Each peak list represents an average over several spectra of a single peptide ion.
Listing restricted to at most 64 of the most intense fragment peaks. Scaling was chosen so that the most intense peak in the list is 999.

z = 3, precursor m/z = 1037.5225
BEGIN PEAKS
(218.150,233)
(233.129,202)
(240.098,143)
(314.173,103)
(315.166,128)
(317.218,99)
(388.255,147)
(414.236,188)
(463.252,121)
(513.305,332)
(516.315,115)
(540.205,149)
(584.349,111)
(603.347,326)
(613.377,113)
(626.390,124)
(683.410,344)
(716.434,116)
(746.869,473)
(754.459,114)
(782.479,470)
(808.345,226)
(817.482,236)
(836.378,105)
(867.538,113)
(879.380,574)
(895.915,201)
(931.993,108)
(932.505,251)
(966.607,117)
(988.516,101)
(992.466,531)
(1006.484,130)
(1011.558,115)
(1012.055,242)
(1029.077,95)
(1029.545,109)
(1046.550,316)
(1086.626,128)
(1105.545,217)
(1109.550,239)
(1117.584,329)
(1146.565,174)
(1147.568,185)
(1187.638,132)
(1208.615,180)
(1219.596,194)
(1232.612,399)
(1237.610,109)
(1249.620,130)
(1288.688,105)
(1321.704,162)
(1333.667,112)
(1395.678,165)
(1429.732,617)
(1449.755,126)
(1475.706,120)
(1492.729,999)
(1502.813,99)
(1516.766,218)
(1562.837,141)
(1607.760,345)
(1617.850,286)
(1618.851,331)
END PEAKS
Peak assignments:
* 218.15 = y2
* 317.22 = y3
* 388.26 = y4
* 516.32 = y5
* 603.35 = y6
* 716.43 = y7
* 817.48 = y8
* 932.51 = y9
* 1046.55 = y10
* 1117.58 = y11
* 1232.61 = y12
* 1395.68 = y13
* 1492.73 = y14
* 746.87 = y14²⁺
* 1607.76 = y15
* 315.17 = b3
* 414.24 = b4
* 513.31 = b5
* 683.41 = b7
* 782.48 = b8
* 1475.71 = y14-NH3
* 314.17 = int(DVV)
* 463.25 = int(FTTL)
Peptide: AKDVVVAVGSN(deam)FTTLDPYDANDTLSQAVAK, probability 99%
Modifications: deamidation on N11
From protein: Glutathione-binding protein GsiB (gsiB, P75797)
Protein positions: 27-56
Stretches of unproven order: A1-D3, V6-A7, G9-L15, A29-K30

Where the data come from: organism=Escherichia coli. The data were collected using HCD fragmentation.